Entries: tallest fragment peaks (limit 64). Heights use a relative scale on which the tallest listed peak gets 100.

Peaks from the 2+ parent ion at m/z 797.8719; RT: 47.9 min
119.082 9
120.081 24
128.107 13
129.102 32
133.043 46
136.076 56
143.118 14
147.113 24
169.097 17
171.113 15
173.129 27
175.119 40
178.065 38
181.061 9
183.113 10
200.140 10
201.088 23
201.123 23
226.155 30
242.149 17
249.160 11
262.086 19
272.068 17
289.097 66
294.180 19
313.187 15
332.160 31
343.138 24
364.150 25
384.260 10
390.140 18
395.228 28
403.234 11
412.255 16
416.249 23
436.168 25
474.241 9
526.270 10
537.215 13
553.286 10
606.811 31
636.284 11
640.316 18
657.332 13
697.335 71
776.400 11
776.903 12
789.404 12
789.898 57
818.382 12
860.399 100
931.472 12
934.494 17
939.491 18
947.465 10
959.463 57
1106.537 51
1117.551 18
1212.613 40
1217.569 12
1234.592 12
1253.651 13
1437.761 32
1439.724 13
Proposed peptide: VTC(+57.02)QFVYGGGMTFK, 99%
PTMs: carbamidomethylation on C3
Chemical formula: C72H107N17O20S2
Theoretical neutral mass: 1593.7320 Da
Error: -1.7 ppm
Intensity explained: 44%
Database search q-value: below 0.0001
Precursor neutral mass: 1593.729 Da
Stretches of unproven order: V1-T2
Fragment assignments:
119.082 9 n/a
120.081 24 Imm-F
128.107 13 n/a
129.102 32 y1-H2O
133.043 46 Imm-C(cam)
136.076 56 Imm-Y
143.118 14 n/a
147.113 24 y1
169.097 17 n/a
171.113 15 n/a
173.129 27 a2
175.119 40 n/a
178.065 38 n/a
181.061 9 n/a
183.113 10 b2-H2O
200.140 10 n/a
201.088 23 n/a
201.123 23 b2
226.155 30 n/a
242.149 17 n/a
249.160 11 n/a
262.086 19 n/a
272.068 17 n/a
289.097 66 n/a
294.180 19 y2
313.187 15 n/a
332.160 31 n/a
343.138 24 n/a
364.150 25 n/a
384.260 10 n/a
390.140 18 n/a
395.228 28 y3
403.234 11 n/a
412.255 16 n/a
416.249 23 n/a
436.168 25 internal C(+57.02)QF
474.241 9 n/a
526.270 10 y4
537.215 13 internal TC(+57.02)QF
553.286 10 n/a
606.811 31 n/a
636.284 11 b5
640.316 18 y6
657.332 13 n/a
697.335 71 y7
776.400 11 n/a
776.903 12 n/a
789.404 12 n/a
789.898 57 n/a
818.382 12 n/a
860.399 100 y8
931.472 12 n/a
934.494 17 n/a
939.491 18 n/a
947.465 10 n/a
959.463 57 y9
1106.537 51 y10
1117.551 18 n/a
1212.613 40 n/a
1217.569 12 y11-NH3
1234.592 12 y11
1253.651 13 n/a
1437.761 32 n/a
1439.724 13 n/a

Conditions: Organism(s): Streptomyces peucetius subsp. caesius. Digestion of the proteins employed trypsin. Note that the data were acquired on Q Exactive HF with HCD fragmentation.